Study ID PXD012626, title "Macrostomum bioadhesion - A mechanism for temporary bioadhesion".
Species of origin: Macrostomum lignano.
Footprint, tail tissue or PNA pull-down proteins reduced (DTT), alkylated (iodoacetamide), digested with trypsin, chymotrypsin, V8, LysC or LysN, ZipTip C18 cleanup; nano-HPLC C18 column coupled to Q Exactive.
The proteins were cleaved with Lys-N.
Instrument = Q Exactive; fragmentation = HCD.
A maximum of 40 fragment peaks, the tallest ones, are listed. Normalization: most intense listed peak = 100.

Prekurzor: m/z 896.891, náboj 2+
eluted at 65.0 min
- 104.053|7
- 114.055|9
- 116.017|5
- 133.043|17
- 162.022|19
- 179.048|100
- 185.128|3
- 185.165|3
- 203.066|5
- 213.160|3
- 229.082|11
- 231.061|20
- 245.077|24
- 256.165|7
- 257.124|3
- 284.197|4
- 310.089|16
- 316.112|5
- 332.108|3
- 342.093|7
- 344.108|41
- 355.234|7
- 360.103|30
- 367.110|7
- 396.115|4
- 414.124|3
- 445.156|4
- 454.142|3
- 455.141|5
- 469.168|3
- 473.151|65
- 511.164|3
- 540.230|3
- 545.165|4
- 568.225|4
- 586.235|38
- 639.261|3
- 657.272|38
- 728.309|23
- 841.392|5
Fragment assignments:
  179.048 y(1)+
  310.089 y(2)+
  367.110 y(3)+
  454.142 y(4)+
  511.164 y(5)+
  114.055 b(1)+
  229.082 b(2)+
  344.108 b(3)+
  473.151 b(4)+
  586.235 b(5)+
  657.272 b(6)+
  728.309 b(7)+
  841.392 b(8)+
  455.141 b(4)-H2O+
  568.225 b(5)-H2O+
  639.261 b(6)-H2O+
  316.112 a(3)+
  445.156 a(4)+
  185.128 int. IA
  185.165 int. LV-CO
  203.066 int. DD-CO
  213.160 int. LV
  231.061 int. DD
  245.077 int. DE
  256.165 int. IAA
  284.197 int. ALV
  342.093 int. DDE-H2O
  355.234 int. AALV
  360.103 int. DDE
  104.053 imm. M
  133.043 imm. C(cam)
Match: [Acetyl]-ADDEIAALVIDNGSGMC[Carbamidomethyl]
Chance of being right: 0.99
Molecular formula: C72H117N19O30S2
Monoisotopic mass: 1791.7655 Da
Matched intensity: 92%
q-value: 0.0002